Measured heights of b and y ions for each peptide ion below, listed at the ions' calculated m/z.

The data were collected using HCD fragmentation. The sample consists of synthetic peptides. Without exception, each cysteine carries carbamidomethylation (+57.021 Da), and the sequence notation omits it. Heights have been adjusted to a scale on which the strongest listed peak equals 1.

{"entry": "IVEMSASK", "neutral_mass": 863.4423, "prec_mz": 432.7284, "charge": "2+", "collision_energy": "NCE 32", "masses": [147.113, 213.160, 234.145, 305.182, 342.202, 392.214, 523.254, 652.297, 751.365], "heights": [0.09, 0.27, 0.40, 0.21, 0.02, 0.38, 0.35, 1.00, 0.47], "ion": ["y1", "b2", "y2", "y3", "b3", "y4", "y5", "y6", "y7"]}

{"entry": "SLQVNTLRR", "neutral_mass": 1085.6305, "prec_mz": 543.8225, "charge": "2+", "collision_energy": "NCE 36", "masses": [175.119, 201.123, 329.182, 379.735, 428.250, 443.764, 500.307, 545.352, 659.395, 758.463, 886.522, 912.526], "heights": [1.00, 0.52, 0.52, 0.14, 0.10, 0.48, 0.19, 0.10, 0.33, 0.24, 0.19, 0.33], "ion": ["y1", "b2", "b3", "y6++", "b4", "y7++", "y8++", "y4", "y5", "y6", "y7", "b8"]}

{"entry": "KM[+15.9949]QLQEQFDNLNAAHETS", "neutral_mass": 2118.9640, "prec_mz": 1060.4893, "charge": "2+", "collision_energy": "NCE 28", "masses": [276.138, 404.196, 473.199, 517.280, 544.236, 615.273, 645.339, 729.316, 774.381, 788.875, 842.400, 892.923, 902.440, 922.924, 956.443, 957.444, 996.442, 1007.968, 1049.508, 1071.470, 1164.535, 1218.539, 1346.597, 1391.662], "heights": [0.19, 0.10, 1.00, 0.14, 0.43, 0.33, 0.14, 0.33, 0.14, 0.10, 0.14, 0.43, 0.14, 0.05, 0.38, 0.71, 0.10, 0.38, 0.10, 0.19, 0.14, 0.19, 0.10, 0.05], "ion": ["b2", "b3", "y4", "b4", "y5", "y6", "b5", "y7", "b6", "b13++", "y8", "b15++", "b7", "y16++", "y9", "b16++", "y17++", "b17++", "b8", "y10", "b9", "y11", "y12", "b11"]}

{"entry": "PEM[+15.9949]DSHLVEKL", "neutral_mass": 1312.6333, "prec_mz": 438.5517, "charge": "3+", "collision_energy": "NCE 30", "masses": [132.102, 227.103, 260.197, 357.132, 369.729, 374.138, 389.239, 413.245, 413.674, 463.208, 470.759, 488.308, 489.165, 527.729, 544.276, 576.197, 591.777, 608.798, 713.256, 826.340], "heights": [1.00, 0.52, 0.62, 0.54, 0.11, 0.25, 0.32, 0.40, 0.36, 0.14, 0.14, 0.30, 0.20, 0.24, 0.08, 0.09, 0.06, 0.17, 0.27, 0.10], "ion": ["y1", "b2", "y2", "b6++", "y6++", "b3", "y3", "y7++", "b7++", "b8++", "y8++", "y4", "b4", "b9++", "y9++", "b5", "b10++", "y10++", "b6", "b7"]}

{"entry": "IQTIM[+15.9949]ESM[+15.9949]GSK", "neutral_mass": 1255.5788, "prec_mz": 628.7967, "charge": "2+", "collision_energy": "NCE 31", "masses": [147.113, 234.145, 242.150, 291.166, 343.198, 401.159, 438.202, 457.702, 508.225, 525.234, 572.255, 654.276, 801.312, 914.396, 1015.443, 1143.502], "heights": [0.16, 0.06, 0.84, 0.13, 0.28, 0.08, 0.08, 0.07, 0.03, 0.22, 0.09, 0.23, 0.58, 0.29, 1.00, 0.06], "ion": ["y1", "y2", "b2", "y3", "b3", "y7++", "y4", "y8++", "y9++", "y5", "y10++", "y6", "y7", "y8", "y9", "y10"]}

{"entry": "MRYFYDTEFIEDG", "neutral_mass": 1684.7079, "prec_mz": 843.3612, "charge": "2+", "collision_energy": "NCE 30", "masses": [191.066, 288.149, 320.109, 433.193, 451.212, 489.213, 553.734, 598.281, 627.268, 761.344, 876.371, 977.419, 1088.442, 1106.461, 1253.530, 1366.614, 1495.656], "heights": [0.19, 0.03, 0.13, 0.04, 0.03, 0.06, 0.08, 0.08, 0.06, 0.09, 0.35, 0.16, 0.03, 1.00, 0.94, 0.27, 0.07], "ion": ["y2", "b2", "y3", "y4", "b3", "b7++", "b8++", "b4", "b9++", "b5", "b6", "b7", "y9", "b8", "b9", "b10", "b11"]}

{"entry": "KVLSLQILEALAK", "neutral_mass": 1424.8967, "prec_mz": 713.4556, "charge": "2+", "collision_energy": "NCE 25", "masses": [147.113, 218.150, 228.171, 331.234, 341.255, 402.271, 428.287, 512.824, 531.314, 541.371, 548.342, 599.874, 604.884, 640.403, 644.398, 649.408, 669.429, 757.482, 782.513, 885.540, 895.598, 998.624, 1024.640, 1085.656, 1095.677, 1198.741, 1208.761, 1279.798, 1297.809], "heights": [0.16, 0.23, 0.30, 0.10, 0.24, 0.21, 0.10, 0.05, 0.12, 0.23, 0.14, 0.07, 0.05, 0.03, 0.22, 0.07, 0.11, 0.22, 0.16, 0.45, 0.09, 0.27, 0.17, 0.57, 0.15, 1.00, 0.19, 0.18, 0.40], "ion": ["y1", "y2", "b2", "y3", "b3", "y4", "b4", "b9++", "y5", "b5", "b10++", "y11++", "b11++", "b12++", "y6", "y12++", "b6", "y7", "b7", "y8", "b8", "y9", "b9", "y10", "b10", "y11", "b11", "b12", "y12"]}

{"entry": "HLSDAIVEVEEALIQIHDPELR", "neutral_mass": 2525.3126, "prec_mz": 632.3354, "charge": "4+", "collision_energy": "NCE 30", "masses": [175.119, 251.150, 288.203, 319.169, 368.703, 433.224, 453.209, 482.759, 504.267, 514.298, 524.246, 560.809, 617.351, 629.325, 637.330, 652.870, 717.391, 736.399, 766.384, 781.912, 831.446, 865.441, 879.468, 895.968, 945.502, 1007.527, 1120.611], "heights": [0.06, 0.06, 0.13, 0.06, 0.19, 0.22, 0.04, 0.04, 0.12, 0.63, 0.36, 0.26, 0.29, 0.15, 1.00, 0.37, 0.50, 0.37, 0.32, 0.53, 0.31, 0.54, 0.17, 0.20, 0.04, 0.27, 0.06], "ion": ["y1", "b2", "y2", "b6++", "b7++", "b8++", "b4", "b9++", "y8++", "y4", "b5", "y9++", "y10++", "y5", "b6", "y11++", "y12++", "b7", "y6", "y13++", "y14++", "b8", "y7", "y15++", "y16++", "y8", "y9"]}

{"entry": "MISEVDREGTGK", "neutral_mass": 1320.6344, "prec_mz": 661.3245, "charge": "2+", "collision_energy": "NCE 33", "masses": [147.113, 204.134, 245.132, 305.182, 332.164, 362.203, 431.225, 461.206, 491.246, 495.746, 539.262, 595.804, 647.347, 675.302, 762.374, 831.403, 861.442, 960.445, 990.485, 1017.467, 1077.517, 1118.515, 1175.536, 1190.601], "heights": [0.07, 0.12, 0.28, 0.03, 0.08, 0.06, 0.02, 0.04, 0.02, 0.03, 0.43, 0.20, 0.14, 0.01, 0.16, 0.02, 0.19, 0.03, 0.14, 0.03, 1.00, 0.04, 0.03, 0.07], "ion": ["y1", "y2", "b2", "y3", "b3", "y4", "y8++", "b4", "y5", "y9++", "y10++", "y11++", "y6", "b6", "y7", "b7", "y8", "b8", "y9", "b9", "y10", "b10", "b11", "y11"]}

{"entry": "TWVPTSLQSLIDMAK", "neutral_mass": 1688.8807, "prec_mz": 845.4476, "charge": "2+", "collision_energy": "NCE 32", "masses": [147.113, 218.150, 288.134, 349.190, 387.203, 464.217, 577.301, 652.350, 690.385, 701.884, 777.417, 905.476, 1018.560, 1105.592, 1206.640, 1303.693, 1402.761], "heights": [0.04, 0.03, 1.00, 0.03, 0.06, 0.07, 0.06, 0.23, 0.04, 0.05, 0.13, 0.07, 0.04, 0.13, 0.08, 0.74, 0.08], "ion": ["y1", "y2", "b2", "y3", "b3", "y4", "y5", "y12++", "y6", "y13++", "y7", "y8", "y9", "y10", "y11", "y12", "y13"]}

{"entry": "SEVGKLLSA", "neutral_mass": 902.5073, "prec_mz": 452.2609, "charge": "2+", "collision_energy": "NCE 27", "masses": [177.087, 217.082, 290.171, 316.150, 344.224, 403.255, 501.267, 531.350, 588.372, 614.351, 687.440, 727.435, 814.467], "heights": [0.25, 1.00, 0.01, 0.06, 0.07, 0.02, 0.02, 0.03, 0.54, 0.07, 0.77, 0.12, 0.03], "ion": ["y2", "b2", "y3", "b3", "y7++", "y4", "b5", "y5", "y6", "b6", "y7", "b7", "b8"]}